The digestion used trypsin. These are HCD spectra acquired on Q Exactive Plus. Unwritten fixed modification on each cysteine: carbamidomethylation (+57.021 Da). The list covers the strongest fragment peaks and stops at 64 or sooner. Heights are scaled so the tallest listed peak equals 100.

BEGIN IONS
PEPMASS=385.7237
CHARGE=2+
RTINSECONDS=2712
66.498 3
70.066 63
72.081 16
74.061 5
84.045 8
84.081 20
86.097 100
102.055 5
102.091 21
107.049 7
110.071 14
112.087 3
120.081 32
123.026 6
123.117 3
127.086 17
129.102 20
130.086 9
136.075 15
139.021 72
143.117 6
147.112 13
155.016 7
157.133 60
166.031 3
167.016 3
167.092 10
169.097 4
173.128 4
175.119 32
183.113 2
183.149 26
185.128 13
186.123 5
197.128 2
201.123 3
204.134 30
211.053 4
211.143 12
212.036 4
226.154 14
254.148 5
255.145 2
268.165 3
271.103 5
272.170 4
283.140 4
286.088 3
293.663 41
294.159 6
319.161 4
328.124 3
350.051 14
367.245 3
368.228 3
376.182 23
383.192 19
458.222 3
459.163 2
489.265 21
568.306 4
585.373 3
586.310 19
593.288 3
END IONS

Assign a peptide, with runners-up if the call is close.
LAPSTPGK [fairly high, 95%]

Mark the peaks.
P immonium 70.066
T immonium 74.061
K-NH3 immonium 84.081
L/I immonium 86.097
y1-H2O 129.102
y1-NH3 130.086
y1 147.112
a2 157.133
internal AP 169.097
b2 185.128
y2-H2O 186.123
y2 204.134
y6^2 293.663
internal PSTP 383.192
y5 489.265
y6-H2O 568.306

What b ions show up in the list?
b2.

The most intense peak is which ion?
m/z 86.097 is due to L/I immonium, that is, the immonium ion of leucine or isoleucine.